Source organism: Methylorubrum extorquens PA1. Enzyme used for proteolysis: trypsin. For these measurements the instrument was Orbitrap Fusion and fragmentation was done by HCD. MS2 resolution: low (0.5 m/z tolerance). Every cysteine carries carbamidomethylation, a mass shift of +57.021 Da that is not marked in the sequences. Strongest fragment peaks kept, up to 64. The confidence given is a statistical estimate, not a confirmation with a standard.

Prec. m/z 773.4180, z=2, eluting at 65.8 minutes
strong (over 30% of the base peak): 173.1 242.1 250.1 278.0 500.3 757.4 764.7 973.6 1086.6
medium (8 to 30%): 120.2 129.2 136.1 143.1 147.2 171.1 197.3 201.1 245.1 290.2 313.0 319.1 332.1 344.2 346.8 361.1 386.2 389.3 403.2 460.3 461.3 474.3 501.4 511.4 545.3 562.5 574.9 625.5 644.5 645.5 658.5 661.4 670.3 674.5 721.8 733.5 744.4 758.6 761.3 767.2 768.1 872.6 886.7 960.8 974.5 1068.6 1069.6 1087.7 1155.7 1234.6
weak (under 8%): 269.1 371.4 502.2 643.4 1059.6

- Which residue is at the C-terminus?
  Lysine, i.e. K.

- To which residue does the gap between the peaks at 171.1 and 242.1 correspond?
  Gap of 71.0 observed, consistent with residue mass 71.0 for alanine (A).

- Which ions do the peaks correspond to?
  y1 (147.2), y4 (332.1), y5 (403.2), y6 (500.3), y8 (670.3), y9 (757.4), y11 (973.6), y12 (1086.6), b2 (171.1), b3 (242.1), b5 (460.3), y5-NH3 (386.2), y12-H2O (1068.6), b7-NH3 (643.4), a2 (143.1), a6 (545.3), precursor-H2O^2+ (764.7), Imm-F (120.2), y6 isotope (501.4), y9 isotope (758.6), y11 isotope (974.5), y12 isotope (1087.7)

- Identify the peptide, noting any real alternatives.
  AVAAFLSESGLPAGAGK, probability 99%